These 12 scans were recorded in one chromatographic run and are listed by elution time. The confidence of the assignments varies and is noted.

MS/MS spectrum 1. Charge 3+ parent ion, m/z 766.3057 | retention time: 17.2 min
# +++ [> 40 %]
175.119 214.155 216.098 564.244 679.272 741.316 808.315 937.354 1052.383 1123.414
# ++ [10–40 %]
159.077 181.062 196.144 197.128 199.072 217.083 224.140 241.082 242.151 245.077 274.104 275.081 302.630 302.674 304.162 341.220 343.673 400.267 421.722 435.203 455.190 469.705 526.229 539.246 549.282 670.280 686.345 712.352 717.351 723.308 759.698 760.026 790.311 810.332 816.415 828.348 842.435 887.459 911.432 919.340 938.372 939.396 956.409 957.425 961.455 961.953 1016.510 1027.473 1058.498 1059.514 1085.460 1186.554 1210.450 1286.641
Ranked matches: {"SQTSHEASQESADEEDEMER selected as M+2": "99%"}
Fragment annotation: 159.077 -> internal-AS, 175.119 -> y_1, 199.072 -> b_2-17, 216.098 -> b_2, 217.083 -> internal-ES, 245.077 -> internal-DE, 274.104 -> internal-SAD, 304.162 -> y_2, 435.203 -> y_3, 455.190 -> internal-TSHE, 469.705 -> b_9-18(2+), 564.244 -> y_4, 670.280 -> b_6, 679.272 -> y_5, 723.308 -> b_7-18, 741.316 -> b_7, 790.311 -> y_6-18, 808.315 -> y_6, 810.332 -> b_8-18, 828.348 -> b_8, 919.340 -> y_7-18, 937.354 -> y_7, 956.409 -> b_9, 1052.383 -> y_8, 1085.460 -> b_10, 1123.414 -> y_9, 1210.450 -> y_10

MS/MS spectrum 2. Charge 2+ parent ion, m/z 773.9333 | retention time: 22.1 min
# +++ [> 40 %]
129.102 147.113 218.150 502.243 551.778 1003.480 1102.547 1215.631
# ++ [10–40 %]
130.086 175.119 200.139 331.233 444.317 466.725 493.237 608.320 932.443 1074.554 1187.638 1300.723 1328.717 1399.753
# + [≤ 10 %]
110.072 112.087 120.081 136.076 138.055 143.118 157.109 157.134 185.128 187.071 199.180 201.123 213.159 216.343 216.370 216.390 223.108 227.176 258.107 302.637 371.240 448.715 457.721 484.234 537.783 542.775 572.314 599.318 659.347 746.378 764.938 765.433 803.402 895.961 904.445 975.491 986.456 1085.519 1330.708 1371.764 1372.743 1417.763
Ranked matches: {"RLTGGSSSGEAVLIAK selected as M+1": "99%"}
Fragment annotation: 112.087 -> immonium R-17, 129.102 -> y_1-18, 130.086 -> y_1-17, 147.113 -> y_1, 157.134 -> internal-IA-28, 185.128 -> internal-IA, 187.071 -> internal-GE, 199.180 -> internal-LI-28, 200.139 -> y_2-18, 201.123 -> y_2-17, 213.159 -> internal-VL, 218.150 -> y_2, 227.176 -> internal-LI, 258.107 -> internal-GEA, 331.233 -> y_3, 371.240 -> b_3, 444.317 -> y_4, 457.721 -> b_10-18(2+), 466.725 -> b_10(2+), 493.237 -> b_11-18(2+), 502.243 -> b_11(2+), 542.775 -> b_12-18(2+), 551.778 -> b_12(2+), 572.314 -> b_6, 599.318 -> b_13-18(2+), 608.320 -> b_13(2+), 659.347 -> b_7, 746.378 -> b_8, 803.402 -> b_9, 904.445 -> a_10, 932.443 -> b_10, 975.491 -> a_11, 986.456 -> b_11-17, 1003.480 -> b_11, 1074.554 -> a_12, 1085.519 -> b_12-17, 1102.547 -> b_12, 1187.638 -> a_13, 1215.631 -> b_13, 1300.723 -> a_14, 1328.717 -> b_14, 1371.764 -> a_15, 1372.743 -> y_15-17, 1399.753 -> b_15

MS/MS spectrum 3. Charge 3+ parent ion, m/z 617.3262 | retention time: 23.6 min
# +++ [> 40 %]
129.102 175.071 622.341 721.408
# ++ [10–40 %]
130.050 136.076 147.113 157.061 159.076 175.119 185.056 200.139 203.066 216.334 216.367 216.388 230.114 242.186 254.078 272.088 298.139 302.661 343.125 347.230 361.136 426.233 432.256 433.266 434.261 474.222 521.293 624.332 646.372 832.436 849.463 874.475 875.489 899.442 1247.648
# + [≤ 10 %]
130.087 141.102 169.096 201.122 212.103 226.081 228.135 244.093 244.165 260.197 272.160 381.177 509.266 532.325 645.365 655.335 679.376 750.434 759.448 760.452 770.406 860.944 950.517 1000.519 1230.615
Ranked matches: {"DSSALKPAETQVTSSSLK selected as M+1": "99%"}
Fragment annotation: 129.102 -> y_1-18, 130.087 -> y_1-17, 141.102 -> internal-PA-28, 147.113 -> y_1, 159.076 -> internal-SA, 169.096 -> internal-PA, 175.071 -> a_2, 185.056 -> b_2-18, 200.139 -> internal-QV-28, 201.122 -> internal-VT, 203.066 -> b_2, 212.103 -> internal-TQ-18, 228.135 -> internal-QV, 230.114 -> internal-TQ, 242.186 -> y_2-18, 260.197 -> y_2, 272.088 -> b_3-18, 272.160 -> internal-SAL, 298.139 -> internal-PAE, 343.125 -> b_4-18, 347.230 -> y_3, 361.136 -> b_4, 426.233 -> internal-KPAE, 434.261 -> y_4, 474.222 -> b_5, 521.293 -> y_5, 622.341 -> y_6, 624.332 -> y_12(2+), 679.376 -> y_13-18(2+), 721.408 -> y_7, 770.406 -> b_8, 832.436 -> y_8-17, 849.463 -> y_8, 899.442 -> b_9, 950.517 -> y_9, 1230.615 -> y_12-17, 1247.648 -> y_12

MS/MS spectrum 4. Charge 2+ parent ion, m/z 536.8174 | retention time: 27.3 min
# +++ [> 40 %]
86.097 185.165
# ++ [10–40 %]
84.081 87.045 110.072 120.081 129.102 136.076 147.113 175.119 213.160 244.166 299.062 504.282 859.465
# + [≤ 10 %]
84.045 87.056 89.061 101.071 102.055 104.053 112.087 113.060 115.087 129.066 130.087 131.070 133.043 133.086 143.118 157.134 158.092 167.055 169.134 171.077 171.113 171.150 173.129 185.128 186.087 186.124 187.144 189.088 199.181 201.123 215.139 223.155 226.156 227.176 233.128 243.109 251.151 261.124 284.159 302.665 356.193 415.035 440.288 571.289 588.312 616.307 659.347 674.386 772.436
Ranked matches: {"VIGQGLPYPK selected as M+1": "98%"}
Fragment annotation: 84.045 -> immonium Q-17, 84.081 -> immonium K-17, 86.097 -> immonium L/I, 101.071 -> immonium Q, 129.102 -> y_1-18, 130.087 -> y_1-17, 136.076 -> immonium Y, 143.118 -> internal-IG-28, 147.113 -> y_1, 158.092 -> internal-GQ-28, 171.113 -> internal-IG, 185.165 -> a_2, 186.087 -> internal-GQ, 213.160 -> b_2, 226.156 -> y_2-18, 233.128 -> internal-PY-28, 243.109 -> internal-GQG, 244.166 -> y_2, 261.124 -> internal-PY, 356.193 -> internal-IGQG, 504.282 -> y_4, 674.386 -> y_6, 859.465 -> y_8

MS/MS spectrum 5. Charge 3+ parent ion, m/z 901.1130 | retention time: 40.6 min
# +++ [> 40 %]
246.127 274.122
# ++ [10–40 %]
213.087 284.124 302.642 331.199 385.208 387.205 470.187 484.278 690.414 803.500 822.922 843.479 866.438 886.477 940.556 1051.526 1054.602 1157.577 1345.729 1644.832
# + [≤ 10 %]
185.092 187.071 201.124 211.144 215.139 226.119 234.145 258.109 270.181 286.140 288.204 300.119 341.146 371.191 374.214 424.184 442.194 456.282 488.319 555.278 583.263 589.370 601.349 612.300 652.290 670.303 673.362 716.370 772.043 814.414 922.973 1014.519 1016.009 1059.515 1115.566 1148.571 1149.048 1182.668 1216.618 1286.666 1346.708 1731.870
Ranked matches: {"C(+57.02)LLPDAGELSPSDYQNHLTTSLLR selected as M+1": "99%"}
Fragment annotation: 185.092 -> internal-SP, 187.071 -> internal-DA, 201.124 -> internal-LS, 211.144 -> internal-LP, 213.087 -> internal-PD, 215.139 -> internal-LT, 246.127 -> a_2, 258.109 -> internal-AGE, 274.122 -> b_2, 284.124 -> internal-PDA, 288.204 -> y_2, 300.119 -> internal-PSD, 341.146 -> internal-PDAG, 371.191 -> internal-AGEL, 385.208 -> internal-LSPS, 387.205 -> b_3, 470.187 -> internal-PDAGE, 488.319 -> y_4, 589.370 -> y_5, 673.362 -> y_11(2+), 690.414 -> y_6, 803.500 -> y_7, 814.414 -> y_14-17(2+), 822.922 -> y_14(2+), 866.438 -> y_15(2+), 922.973 -> y_16(2+), 940.556 -> y_8, 1016.009 -> y_18(2+), 1051.526 -> y_19(2+), 1054.602 -> y_9, 1148.571 -> y_21-18(2+), 1149.048 -> y_21-17(2+), 1157.577 -> y_21(2+), 1182.668 -> y_10, 1345.729 -> y_11, 1644.832 -> y_14, 1731.870 -> y_15

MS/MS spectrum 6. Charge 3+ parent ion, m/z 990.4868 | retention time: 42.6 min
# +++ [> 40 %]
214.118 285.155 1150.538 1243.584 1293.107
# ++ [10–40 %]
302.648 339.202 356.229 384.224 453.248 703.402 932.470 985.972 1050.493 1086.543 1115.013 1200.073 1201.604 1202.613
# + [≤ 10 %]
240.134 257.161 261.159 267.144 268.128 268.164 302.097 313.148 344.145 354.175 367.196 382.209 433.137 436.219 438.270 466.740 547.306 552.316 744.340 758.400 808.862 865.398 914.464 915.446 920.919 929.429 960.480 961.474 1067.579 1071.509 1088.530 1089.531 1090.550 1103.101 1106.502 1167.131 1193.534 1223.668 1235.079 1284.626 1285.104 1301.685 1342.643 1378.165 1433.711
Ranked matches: {"VNAVVSVAEELQLENYYDNDRIQMR selected as M+1": "99%"}
Fragment annotation: 214.118 -> b_2, 257.161 -> a_3, 267.144 -> b_3-18, 268.128 -> b_3-17, 285.155 -> b_3, 356.229 -> a_4, 367.196 -> b_4-17, 384.224 -> b_4, 466.740 -> y_7(2+), 547.306 -> y_4, 552.316 -> b_6-18, 703.402 -> y_5, 744.340 -> y_11(2+), 808.862 -> y_12(2+), 865.398 -> y_13(2+), 914.464 -> y_7-18, 915.446 -> y_7-17, 920.919 -> y_14-17(2+), 929.429 -> y_14(2+), 932.470 -> y_7, 985.972 -> y_15(2+), 1050.493 -> y_16(2+), 1106.502 -> y_17-17(2+), 1115.013 -> y_17(2+), 1150.538 -> y_18(2+), 1193.534 -> y_9-17, 1200.073 -> y_19(2+), 1235.079 -> y_20-17(2+), 1243.584 -> y_20(2+), 1293.107 -> y_21(2+), 1342.643 -> y_22(2+), 1378.165 -> y_23(2+)

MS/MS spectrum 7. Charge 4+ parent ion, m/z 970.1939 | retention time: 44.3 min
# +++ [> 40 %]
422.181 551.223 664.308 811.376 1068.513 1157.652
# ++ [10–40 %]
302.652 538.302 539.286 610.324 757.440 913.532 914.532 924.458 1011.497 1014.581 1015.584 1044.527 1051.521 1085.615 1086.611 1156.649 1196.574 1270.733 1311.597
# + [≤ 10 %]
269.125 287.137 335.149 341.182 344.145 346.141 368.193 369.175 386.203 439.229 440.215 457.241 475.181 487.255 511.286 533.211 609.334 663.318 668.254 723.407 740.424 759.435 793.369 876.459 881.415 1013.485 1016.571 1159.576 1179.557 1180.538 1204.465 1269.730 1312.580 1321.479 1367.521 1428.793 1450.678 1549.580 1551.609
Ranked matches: {"GIANTVALYDIDEDRC(+57.02)NGEVMDLDQGSLFLESC(+57.02)R selected as M+2": "60%", "GIANTVALYDIDEDRC(+57.02)N(+0.98)GEVMDLDQGSLFLESC(+57.02)R selected as M+1": "25%"}
Fragment annotation for the first candidate: 269.125 -> internal-ANT-18, 287.137 -> internal-ANT, 335.149 -> y_2, 344.145 -> internal-DID, 346.141 -> internal-VMD, 386.203 -> internal-ANTV, 422.181 -> y_3, 439.229 -> b_5-18, 440.215 -> b_5-17, 457.241 -> b_5, 533.211 -> y_4-18, 538.302 -> b_6-18, 539.286 -> b_6-17, 551.223 -> y_4, 609.334 -> b_7-18, 610.324 -> b_7-17, 664.308 -> y_5, 723.407 -> b_8-17, 740.424 -> b_8, 793.369 -> y_6-18, 811.376 -> y_6, 924.458 -> y_7, 1011.497 -> y_8, 1068.513 -> y_9, 1196.574 -> y_10, 1311.597 -> y_11

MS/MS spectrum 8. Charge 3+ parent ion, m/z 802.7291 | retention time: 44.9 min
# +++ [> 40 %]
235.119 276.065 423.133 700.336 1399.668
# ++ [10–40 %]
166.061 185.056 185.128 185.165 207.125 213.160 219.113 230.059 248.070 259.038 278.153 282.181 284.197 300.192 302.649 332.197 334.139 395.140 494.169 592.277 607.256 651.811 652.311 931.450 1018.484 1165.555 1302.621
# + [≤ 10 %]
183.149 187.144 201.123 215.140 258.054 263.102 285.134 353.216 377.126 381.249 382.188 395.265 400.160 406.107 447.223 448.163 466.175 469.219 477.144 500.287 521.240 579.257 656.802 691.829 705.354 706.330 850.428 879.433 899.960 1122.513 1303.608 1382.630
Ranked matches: {"C(+57.02)DFALVLSVPHFSPEIANEMK selected as M+2": "99%"}
Fragment annotation: 185.128 -> internal-AL, 185.165 -> internal-LV-28, 201.123 -> internal-LS, 207.125 -> internal-PH-28, 213.160 -> internal-LV, 219.113 -> internal-FA, 235.119 -> internal-PH, 248.070 -> a_2, 258.054 -> b_2-18, 263.102 -> internal-DF, 276.065 -> b_2, 278.153 -> y_2, 282.181 -> internal-VLS-18, 284.197 -> internal-ALV, 285.134 -> internal-HF, 300.192 -> internal-VLS, 332.197 -> internal-FAL, 334.139 -> internal-DFA, 382.188 -> internal-PHF, 395.140 -> a_3, 423.133 -> b_3, 447.223 -> internal-DFAL, 466.175 -> a_4, 469.219 -> internal-PHFS, 494.169 -> b_4, 521.240 -> y_4, 579.257 -> a_5, 592.277 -> y_5, 607.256 -> b_5, 651.811 -> y_11(2+), 652.311 -> y_11(2+)+i, 691.829 -> y_12-17(2+), 700.336 -> y_12(2+), 705.354 -> y_6, 706.330 -> b_6, 931.450 -> y_8, 1018.484 -> y_9, 1165.555 -> y_10, 1302.621 -> y_11, 1382.630 -> y_12-17, 1399.668 -> y_12

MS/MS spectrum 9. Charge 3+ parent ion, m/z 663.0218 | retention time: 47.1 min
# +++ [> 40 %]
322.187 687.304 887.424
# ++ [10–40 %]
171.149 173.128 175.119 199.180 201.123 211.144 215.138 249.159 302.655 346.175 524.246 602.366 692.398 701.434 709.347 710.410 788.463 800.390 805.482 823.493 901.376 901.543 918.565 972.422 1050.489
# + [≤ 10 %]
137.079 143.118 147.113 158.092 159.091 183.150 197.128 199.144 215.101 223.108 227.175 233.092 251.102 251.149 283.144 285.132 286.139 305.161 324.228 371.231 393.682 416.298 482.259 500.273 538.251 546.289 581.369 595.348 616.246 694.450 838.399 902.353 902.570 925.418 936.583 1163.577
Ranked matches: {"HFAEMAVDAILSVADIKR selected as M+1": "99%"}
Fragment annotation: 158.092 -> y_1-17, 175.119 -> y_1, 285.132 -> b_2, 286.139 -> internal-AVD, 393.682 -> b_7(2+), 416.298 -> y_3, 602.366 -> y_5, 616.246 -> b_5, 687.304 -> b_6, 701.434 -> y_6, 788.463 -> y_7, 901.376 -> b_8, 901.543 -> y_8, 972.422 -> b_9
Probable second peptide in the scan: ELKEPLLLYSLYSDFR, 3+, precursor 662.69. Ions: 322.187 -> y_2, 371.231 -> b_3, 500.273 -> b_4, 524.246 -> y_4, 710.410 -> b_6, 800.390 -> y_6, 823.493 -> b_7, 887.424 -> y_7, 1050.489 -> y_8, 1163.577 -> y_9

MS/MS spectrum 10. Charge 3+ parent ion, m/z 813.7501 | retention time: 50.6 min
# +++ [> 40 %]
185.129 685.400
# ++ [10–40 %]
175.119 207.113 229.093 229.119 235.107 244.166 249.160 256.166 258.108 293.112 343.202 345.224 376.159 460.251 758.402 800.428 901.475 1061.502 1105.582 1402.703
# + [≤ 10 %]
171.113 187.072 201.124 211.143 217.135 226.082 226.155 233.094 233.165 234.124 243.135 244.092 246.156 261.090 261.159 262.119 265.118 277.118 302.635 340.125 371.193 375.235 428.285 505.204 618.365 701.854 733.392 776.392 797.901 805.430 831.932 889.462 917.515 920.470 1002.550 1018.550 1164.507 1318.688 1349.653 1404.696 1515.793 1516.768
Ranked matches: {"AGEIVEMLFENVSTAIDKDSIR selected as M+2": "99%"}
Fragment annotation: 175.119 -> y_1, 258.108 -> b_3, 371.193 -> b_4, 375.235 -> y_3, 618.365 -> y_5, 733.392 -> y_6, 797.901 -> y_14(2+), 917.515 -> y_8, 1018.550 -> y_9, 1105.582 -> y_10, 1318.688 -> y_12

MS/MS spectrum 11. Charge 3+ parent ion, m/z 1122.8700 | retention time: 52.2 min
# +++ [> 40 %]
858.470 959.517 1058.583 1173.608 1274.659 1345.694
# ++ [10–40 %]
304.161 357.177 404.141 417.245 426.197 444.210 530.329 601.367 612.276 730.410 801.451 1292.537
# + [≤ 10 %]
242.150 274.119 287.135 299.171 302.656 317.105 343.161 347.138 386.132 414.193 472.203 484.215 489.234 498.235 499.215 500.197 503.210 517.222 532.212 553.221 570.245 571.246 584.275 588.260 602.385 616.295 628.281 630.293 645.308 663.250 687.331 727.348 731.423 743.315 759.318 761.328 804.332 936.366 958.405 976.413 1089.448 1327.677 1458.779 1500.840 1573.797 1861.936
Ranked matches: {"DLQSWMNTMNALVSSNDLATDVTGAEALIER selected as M+1": "95%"}
Fragment annotation: 242.150 -> internal-LQ, 274.119 -> internal-SW, 287.135 -> y_2-17, 299.171 -> internal-NAL, 304.161 -> y_2, 343.161 -> internal-NDL, 347.138 -> internal-MNT, 357.177 -> b_3, 404.141 -> internal-SSND, 417.245 -> y_3, 426.197 -> b_4-18, 444.210 -> b_4, 530.329 -> y_4, 601.367 -> y_5, 612.276 -> b_5-18, 630.293 -> b_5, 730.410 -> y_6, 743.315 -> b_6-18, 761.328 -> b_6, 801.451 -> y_7, 858.470 -> y_8, 958.405 -> b_8-18, 959.517 -> y_9, 976.413 -> b_8, 1058.583 -> y_10, 1089.448 -> b_9-18, 1173.608 -> y_11, 1274.659 -> y_12, 1292.537 -> b_11, 1327.677 -> y_13-18, 1345.694 -> y_13, 1458.779 -> y_14, 1573.797 -> y_15

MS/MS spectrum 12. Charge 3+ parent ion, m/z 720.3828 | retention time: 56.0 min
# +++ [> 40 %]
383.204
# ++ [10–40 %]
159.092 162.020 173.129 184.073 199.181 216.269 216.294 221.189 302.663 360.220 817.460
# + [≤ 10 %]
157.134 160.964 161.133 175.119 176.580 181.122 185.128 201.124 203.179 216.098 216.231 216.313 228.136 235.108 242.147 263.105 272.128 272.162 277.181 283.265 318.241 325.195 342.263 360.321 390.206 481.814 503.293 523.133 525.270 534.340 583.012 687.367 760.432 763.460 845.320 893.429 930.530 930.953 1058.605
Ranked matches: {"EAAWADVSGIVQLGGTVIGSAR selected as M+2": "90%"}
Fragment annotation: 159.092 -> immonium W, 175.119 -> y_1, 272.128 -> b_3, 390.206 -> y_4, 503.293 -> y_5, 760.432 -> y_8, 817.460 -> y_9, 930.530 -> y_10, 1058.605 -> y_11

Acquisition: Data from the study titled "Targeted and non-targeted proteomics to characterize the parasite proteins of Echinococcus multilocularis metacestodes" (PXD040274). Sample species: Echinococcus multilocularis. The study characterises the proteome of in vitro grown Echinococcus multilocularis metacestodes, comparing vesicle tissue, vesicle fluid and conditioned culture medium, plus vesicle fluid from infected mice, and uses targeted proteomics to follow uptake of HA-tagged antigen B subunits. The sample: material: metacestode vesicle tissue; method: nanoLC C18, Q Exactive, data-dependent label-free. Cleavage enzyme: trypsin. Fragmentation mode: HCD.